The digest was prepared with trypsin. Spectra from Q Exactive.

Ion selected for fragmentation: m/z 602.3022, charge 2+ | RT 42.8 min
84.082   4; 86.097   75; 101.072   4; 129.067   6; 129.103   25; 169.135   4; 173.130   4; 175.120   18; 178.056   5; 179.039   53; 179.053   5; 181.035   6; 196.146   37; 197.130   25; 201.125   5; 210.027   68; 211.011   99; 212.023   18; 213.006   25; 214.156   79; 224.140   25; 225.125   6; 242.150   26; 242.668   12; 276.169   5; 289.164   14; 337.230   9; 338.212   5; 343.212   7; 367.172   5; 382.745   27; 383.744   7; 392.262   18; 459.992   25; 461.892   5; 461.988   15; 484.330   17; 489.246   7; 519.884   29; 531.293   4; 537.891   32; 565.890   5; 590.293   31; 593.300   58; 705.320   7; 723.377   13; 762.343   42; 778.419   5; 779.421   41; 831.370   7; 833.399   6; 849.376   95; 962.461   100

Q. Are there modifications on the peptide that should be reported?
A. None to report.

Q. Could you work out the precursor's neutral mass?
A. The calculation (m/z − 1.00728) × 2 returns 1202.590 Da.

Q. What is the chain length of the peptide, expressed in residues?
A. It has 11 residues.

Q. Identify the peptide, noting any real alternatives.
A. QILSGDTAENR - 99%

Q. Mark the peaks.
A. 175.120 (y1) | 289.164 (y2) | 489.246 (y4) | 590.293 (y5) | 705.320 (y6) | 762.343 (y7) | 849.376 (y8) | 962.461 (y9) | 242.150 (b2) | 831.370 (y8-H2O) | 224.140 (b2-H2O) | 225.125 (b2-NH3) | 337.230 (b3-H2O) | 338.212 (b3-NH3) | 101.072 (a1) | 214.156 (a2) | 593.300 (precursor-H2O++) | 173.130 (internal LS-CO) | 201.125 (internal LS) | 86.097 (imm. L/I)

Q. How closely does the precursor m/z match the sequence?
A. Theoretical m/z = 602.3018, thus error = +0.6 ppm.

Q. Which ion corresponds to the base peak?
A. Ion y9 is the peak at m/z 962.461: the last 9 residues (LSGDTAENR), charge 1+.

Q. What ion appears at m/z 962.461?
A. The peak at m/z 962.461 is y9: the last 9 residues (LSGDTAENR), charge 1+.